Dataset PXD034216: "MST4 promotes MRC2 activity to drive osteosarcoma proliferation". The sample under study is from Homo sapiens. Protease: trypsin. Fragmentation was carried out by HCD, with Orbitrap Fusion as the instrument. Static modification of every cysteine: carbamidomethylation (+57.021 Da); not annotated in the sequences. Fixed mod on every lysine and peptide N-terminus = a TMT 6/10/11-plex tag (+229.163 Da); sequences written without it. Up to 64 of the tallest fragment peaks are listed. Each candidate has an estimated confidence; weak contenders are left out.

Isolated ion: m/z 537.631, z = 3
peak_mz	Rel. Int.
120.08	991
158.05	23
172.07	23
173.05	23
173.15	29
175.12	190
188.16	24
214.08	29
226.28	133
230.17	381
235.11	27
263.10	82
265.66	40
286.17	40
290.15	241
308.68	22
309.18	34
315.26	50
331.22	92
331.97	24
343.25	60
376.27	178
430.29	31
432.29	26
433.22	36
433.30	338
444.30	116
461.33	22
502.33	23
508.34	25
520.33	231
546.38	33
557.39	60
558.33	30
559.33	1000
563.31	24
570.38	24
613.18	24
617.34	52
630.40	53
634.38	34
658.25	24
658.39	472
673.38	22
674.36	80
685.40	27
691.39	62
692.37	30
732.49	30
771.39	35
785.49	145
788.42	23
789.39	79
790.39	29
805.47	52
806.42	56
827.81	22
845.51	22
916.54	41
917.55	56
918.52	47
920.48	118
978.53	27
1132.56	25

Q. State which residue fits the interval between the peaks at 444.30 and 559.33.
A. Gap: 115.03 | Match: aspartate (D) | Residue mass: 115.03

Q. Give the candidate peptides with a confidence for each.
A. TIDVFDGNSGK (0.99)

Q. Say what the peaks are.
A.
120.08 → Imm-F
172.07 → int. GN
173.05 → int. DG
230.17 → cleaved tag
235.11 → int. FD-CO
263.10 → int. FD
308.68 → y4-H2O 2+
309.18 → y4-NH3 2+
331.22 → b1
376.27 → y1
433.30 → y2
444.30 → b2
502.33 → y3-H2O
520.33 → y3
559.33 → b3
617.34 → y4-NH3
630.40 → a4
634.38 → y4
658.39 → b4
673.38 → y5-H2O
674.36 → y5-NH3
691.39 → y5
788.42 → y6-H2O
789.39 → y6-NH3
805.47 → b5
806.42 → y6
920.48 → b6